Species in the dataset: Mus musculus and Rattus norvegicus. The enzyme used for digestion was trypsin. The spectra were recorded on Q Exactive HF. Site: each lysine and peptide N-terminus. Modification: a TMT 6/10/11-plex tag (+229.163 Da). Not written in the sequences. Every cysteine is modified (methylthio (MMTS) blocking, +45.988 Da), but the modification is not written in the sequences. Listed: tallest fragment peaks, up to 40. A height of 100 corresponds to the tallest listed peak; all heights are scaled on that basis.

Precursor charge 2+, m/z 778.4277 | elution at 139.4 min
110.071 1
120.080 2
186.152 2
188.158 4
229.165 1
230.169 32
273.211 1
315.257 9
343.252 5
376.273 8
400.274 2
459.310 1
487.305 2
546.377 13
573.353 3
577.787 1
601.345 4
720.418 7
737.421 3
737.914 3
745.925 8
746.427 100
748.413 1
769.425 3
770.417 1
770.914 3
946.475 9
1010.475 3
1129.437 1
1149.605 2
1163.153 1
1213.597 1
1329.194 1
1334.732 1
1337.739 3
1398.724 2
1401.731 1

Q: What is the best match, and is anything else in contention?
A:
#1 IGSNFM[Oxidation]DGLK - 99%

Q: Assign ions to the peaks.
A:
* 120.080 = imm(F)
* 230.169 = intact tag
* 315.257 = a1
* 343.252 = b1
* 376.273 = y1
* 400.274 = b2
* 459.310 = a3
* 487.305 = b3
* 546.377 = y3
* 573.353 = a4
* 601.345 = b4
* 720.418 = a5
* 746.427 = parent-CH4SO²⁺
* 748.413 = b5
* 769.425 = parent-H2O²⁺
* 946.475 = b7-CH4SO
* 1010.475 = b7
* 1149.605 = y9-CH4SO
* 1213.597 = y9